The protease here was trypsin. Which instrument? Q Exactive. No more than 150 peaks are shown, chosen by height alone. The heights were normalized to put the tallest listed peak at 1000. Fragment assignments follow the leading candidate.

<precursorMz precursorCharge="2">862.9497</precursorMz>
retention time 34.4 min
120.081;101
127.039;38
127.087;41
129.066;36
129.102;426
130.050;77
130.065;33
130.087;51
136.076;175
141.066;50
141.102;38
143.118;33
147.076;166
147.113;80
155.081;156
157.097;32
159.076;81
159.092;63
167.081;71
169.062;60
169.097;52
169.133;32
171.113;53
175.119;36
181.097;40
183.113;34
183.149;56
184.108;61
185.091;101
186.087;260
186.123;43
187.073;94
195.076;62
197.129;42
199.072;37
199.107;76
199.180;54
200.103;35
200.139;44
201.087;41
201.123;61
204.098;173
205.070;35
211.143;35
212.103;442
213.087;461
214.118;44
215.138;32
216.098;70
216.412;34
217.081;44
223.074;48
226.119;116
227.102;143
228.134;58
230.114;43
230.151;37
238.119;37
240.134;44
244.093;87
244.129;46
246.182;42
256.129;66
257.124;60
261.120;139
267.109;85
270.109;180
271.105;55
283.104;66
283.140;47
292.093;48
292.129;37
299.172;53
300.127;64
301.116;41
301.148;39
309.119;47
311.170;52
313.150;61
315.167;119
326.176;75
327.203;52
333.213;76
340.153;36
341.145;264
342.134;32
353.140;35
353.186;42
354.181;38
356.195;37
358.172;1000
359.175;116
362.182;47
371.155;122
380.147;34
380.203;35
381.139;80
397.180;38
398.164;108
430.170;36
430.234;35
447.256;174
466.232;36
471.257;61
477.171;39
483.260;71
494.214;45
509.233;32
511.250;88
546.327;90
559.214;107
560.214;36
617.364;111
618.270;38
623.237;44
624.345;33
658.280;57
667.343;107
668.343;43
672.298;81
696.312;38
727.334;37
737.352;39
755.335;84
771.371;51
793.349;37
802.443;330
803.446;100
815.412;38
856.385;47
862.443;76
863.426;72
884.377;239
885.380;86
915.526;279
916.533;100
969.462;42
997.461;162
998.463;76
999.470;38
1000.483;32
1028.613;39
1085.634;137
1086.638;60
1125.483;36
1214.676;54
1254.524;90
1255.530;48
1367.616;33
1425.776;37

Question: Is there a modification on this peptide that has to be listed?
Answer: No, none.

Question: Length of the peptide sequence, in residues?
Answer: 17 residues long.

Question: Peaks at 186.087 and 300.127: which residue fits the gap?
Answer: The gap equals 114.040 and corresponds to asparagine (N), which has a residue mass of 114.043.

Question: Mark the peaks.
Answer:
147.113 y1 +K
246.182 y2 +V
333.213 y3 +S
447.256 y4 +N
546.327 y5 +V
617.364 y6 +A
802.443 y8 +GQ
915.526 y9 +I
1028.613 y10 +I
1085.634 y11 +G
1214.676 y12 +E
1425.776 y14 +PN
186.087 b2 +AN
300.127 b3 +N
397.180 b4 +P
129.102 y1-H2O
130.087 y1-NH3
430.234 y4-NH3
169.062 b2-NH3
283.104 b3-NH3
623.237 b6-NH3
793.349 b8-NH3
803.446 y8 13C
916.533 y9 13C
1086.638 y11 13C

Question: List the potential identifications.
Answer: ANNPNEGIIGQAVNSVK (prob. 99%)

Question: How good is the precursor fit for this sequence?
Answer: The computed m/z is 862.9499; the error is therefore -0.3 ppm.